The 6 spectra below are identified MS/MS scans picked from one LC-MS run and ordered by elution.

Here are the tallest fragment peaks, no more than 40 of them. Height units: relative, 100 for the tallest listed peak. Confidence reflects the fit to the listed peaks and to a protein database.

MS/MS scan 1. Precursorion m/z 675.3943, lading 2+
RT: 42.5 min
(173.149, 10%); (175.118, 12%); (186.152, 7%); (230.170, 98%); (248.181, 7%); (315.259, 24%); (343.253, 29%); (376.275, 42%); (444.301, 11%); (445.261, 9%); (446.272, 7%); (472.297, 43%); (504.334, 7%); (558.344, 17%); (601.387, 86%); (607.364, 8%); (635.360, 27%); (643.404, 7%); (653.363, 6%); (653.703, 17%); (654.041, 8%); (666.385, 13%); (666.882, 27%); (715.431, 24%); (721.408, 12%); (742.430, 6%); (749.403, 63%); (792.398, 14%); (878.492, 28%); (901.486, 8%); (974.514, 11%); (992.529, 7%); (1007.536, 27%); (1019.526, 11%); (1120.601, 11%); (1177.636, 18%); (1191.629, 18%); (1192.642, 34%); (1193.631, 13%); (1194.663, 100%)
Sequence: [TMT6plex]-IEYNPQK[TMT6plex] (very high, 99%)
Error: -1.2 ppm
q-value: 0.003
Protein: Sulfotransferase (LOC101091113, A0ABI7XJ22)
Peak identities: 230.170 [cleaved tag] | 601.387 [y3] | 749.403 [b4] | 472.297 [b2] | 376.275 [y1] | 343.253 [b1] | 878.492 [y5] | 1007.536 [y6] | 666.882 [precursor-17^2] | 635.360 [b3] | 315.259 [a1] | 715.431 [y4] | 666.385 [precursor-18^2] | 721.408 [a4] | 974.514 [b6] | 444.301 [a2] | 607.364 [a3] | 504.334 [y2]

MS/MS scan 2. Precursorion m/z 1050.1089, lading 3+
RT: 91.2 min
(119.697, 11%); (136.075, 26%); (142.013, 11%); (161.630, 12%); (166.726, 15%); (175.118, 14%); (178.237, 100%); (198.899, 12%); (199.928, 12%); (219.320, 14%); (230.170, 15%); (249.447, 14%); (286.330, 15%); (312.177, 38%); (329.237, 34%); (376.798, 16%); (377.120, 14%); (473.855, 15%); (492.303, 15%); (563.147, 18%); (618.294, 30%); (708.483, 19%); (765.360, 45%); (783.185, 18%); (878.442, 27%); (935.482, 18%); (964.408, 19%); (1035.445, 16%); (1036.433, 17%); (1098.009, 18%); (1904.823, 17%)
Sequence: [TMT6plex]-GSEDFLGSSSGYSSEDDYAGYSETDHR as its M+1 isotope (high, 90%)
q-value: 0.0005
Protein: SUN domain-containing protein (SUN2, A0ABI7YQ98)
Peak identities: 765.360 [b5] | 312.177 [y2] | 618.294 [b4] | 878.442 [b6] | 136.075 [Y immonium] | 964.408 [y8] | 1035.445 [y9] | 230.170 [cleaved tag] | 175.118 [y1]

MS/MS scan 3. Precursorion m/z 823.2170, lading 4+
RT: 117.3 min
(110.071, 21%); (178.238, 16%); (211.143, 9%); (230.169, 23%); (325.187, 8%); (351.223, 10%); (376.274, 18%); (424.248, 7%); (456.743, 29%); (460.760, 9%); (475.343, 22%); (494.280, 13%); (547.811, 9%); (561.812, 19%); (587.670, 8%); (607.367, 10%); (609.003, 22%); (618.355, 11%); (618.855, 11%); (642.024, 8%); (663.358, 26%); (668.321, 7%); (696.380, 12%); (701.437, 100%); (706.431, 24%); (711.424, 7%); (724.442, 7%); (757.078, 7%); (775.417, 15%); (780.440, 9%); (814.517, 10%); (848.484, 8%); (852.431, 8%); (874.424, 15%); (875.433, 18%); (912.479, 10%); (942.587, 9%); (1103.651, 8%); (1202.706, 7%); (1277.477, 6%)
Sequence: [TMT6plex]-M[Oxidation]VGLEHPLIPVQHQYVVTSTIPEVK[TMT6plex] as its M+1 isotope (very high, 99%)
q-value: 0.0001
Protein: Dimethylglycine dehydrogenase (DMGDH, A0ABI7YBQ1)
Peak identities: 701.437 [y4] | 456.743 [b6^2] | 663.358 [b15^3] | 230.169 [cleaved tag] | 609.003 [b14^3] | 475.343 [y2] | 110.071 [H immonium] | 561.812 [b8^2] | 376.274 [y1] | 775.417 [b5] | 696.380 [b16^3] | 618.855 [b9^2 iso1] | 618.355 [b9^2] | 814.517 [y5] | 912.479 [b6] | 351.223 [y4^2] | 211.143 [internal PL] | 780.440 [b12^2] | 848.484 [b6-64] | 325.187 [internal PVQ] | 1103.651 [y8] | 711.424 [b5-64] | 1202.706 [y9]

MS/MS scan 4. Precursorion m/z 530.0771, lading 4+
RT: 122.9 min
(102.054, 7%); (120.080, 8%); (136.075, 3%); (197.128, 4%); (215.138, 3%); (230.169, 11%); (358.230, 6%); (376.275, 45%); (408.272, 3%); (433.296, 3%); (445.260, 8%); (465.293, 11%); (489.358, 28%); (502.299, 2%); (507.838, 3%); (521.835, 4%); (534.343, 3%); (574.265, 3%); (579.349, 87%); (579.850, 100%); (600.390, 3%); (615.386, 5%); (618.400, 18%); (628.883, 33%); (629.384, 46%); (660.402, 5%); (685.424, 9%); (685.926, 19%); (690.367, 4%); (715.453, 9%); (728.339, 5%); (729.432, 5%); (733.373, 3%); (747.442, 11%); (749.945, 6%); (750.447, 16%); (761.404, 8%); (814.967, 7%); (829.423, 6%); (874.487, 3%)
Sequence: [TMT6plex]-VK[TMT6plex]ENIDVLEELK[TMT6plex] as its M+1 isotope (very high, 99%)
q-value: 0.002
Protein: 4-hydroxyphenylpyruvate dioxygenase (HPD, A0ABI7Z1G3)
Peak identities: 579.850 [b6^2 iso1] | 579.349 [b6^2] | 629.384 [b7^2 iso1] | 376.275 [y1] | 628.883 [b7^2] | 489.358 [y2] | 685.926 [b8^2 iso1] | 618.400 [y3] | 750.447 [b9^2 iso1] | 465.293 [b4^2] | 747.442 [y4] | 230.169 [cleaved tag] | 685.424 [b8^2] | 102.054 [E immonium] | 749.945 [b9^2] | 729.432 [y4-18] | 521.835 [b5^2] | 600.390 [y3-18] | 408.272 [b3^2]

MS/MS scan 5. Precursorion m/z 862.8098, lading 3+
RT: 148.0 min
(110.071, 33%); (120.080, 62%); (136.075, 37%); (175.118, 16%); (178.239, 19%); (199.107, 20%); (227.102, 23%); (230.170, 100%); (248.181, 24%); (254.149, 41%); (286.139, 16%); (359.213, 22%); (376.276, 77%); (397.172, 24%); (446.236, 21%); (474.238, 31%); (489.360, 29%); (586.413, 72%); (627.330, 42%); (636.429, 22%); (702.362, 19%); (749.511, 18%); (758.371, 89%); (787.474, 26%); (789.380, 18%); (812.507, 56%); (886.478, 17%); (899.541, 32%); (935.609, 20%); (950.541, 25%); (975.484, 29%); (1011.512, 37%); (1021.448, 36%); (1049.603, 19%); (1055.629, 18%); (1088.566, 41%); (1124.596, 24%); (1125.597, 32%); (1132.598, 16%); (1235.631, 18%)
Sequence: [TMT6plex]-DNPAMPVGLIYEGVSPEPLK[TMT6plex] as its M+2 isotope (very high, 99%)
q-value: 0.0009
Protein: Indoleamine 2,3-dioxygenase 2 (IDO2, A0ABI7ZW71)
Peak identities: 230.170 [cleaved tag] | 758.371 [b5] | 376.276 [y1] | 586.413 [y3] | 812.507 [y5] | 627.330 [b4] | 254.149 [internal PVG] | 1011.512 [b8] | 136.075 [Y immonium] | 899.541 [y6] | 1125.597 [b9 iso1] | 489.360 [y2] | 1124.596 [b9] | 1055.629 [y8] | 286.139 [internal EGV]

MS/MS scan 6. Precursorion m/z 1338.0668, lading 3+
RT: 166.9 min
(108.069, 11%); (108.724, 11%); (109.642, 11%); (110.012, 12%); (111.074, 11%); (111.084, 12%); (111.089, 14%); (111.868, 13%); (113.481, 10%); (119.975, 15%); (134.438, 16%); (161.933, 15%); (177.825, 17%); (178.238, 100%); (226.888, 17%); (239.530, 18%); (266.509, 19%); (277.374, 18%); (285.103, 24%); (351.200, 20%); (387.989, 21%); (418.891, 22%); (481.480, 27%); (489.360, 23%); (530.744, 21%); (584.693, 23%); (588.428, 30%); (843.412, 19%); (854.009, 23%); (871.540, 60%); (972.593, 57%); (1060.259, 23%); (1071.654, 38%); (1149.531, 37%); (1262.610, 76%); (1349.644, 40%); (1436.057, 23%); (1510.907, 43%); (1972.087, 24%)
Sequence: [TMT6plex]-ASFANEDGQISPGSLLLAGAIAGMPAASLVTPADVIK[TMT6plex] as its M+1 isotope (high, 90%)
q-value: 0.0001
Protein: EF-hand domain-containing protein (SLC25A13, A0ABI7WB65)
Peak identities: 1262.610 [b10] | 871.540 [y6] | 972.593 [y7] | 1510.907 [y13] | 1349.644 [b11] | 1071.654 [y8] | 1149.531 [b9] | 588.428 [y3] | 489.360 [y2]

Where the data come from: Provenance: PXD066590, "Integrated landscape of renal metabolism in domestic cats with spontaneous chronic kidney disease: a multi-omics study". Sample: Felis catus. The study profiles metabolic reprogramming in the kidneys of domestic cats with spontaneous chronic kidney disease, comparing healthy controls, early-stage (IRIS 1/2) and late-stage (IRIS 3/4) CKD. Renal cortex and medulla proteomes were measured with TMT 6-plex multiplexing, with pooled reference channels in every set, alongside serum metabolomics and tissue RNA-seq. Experimental condition: material: kidney cortex. Enzyme: trypsin. MS instrument: Orbitrap Fusion Lumos.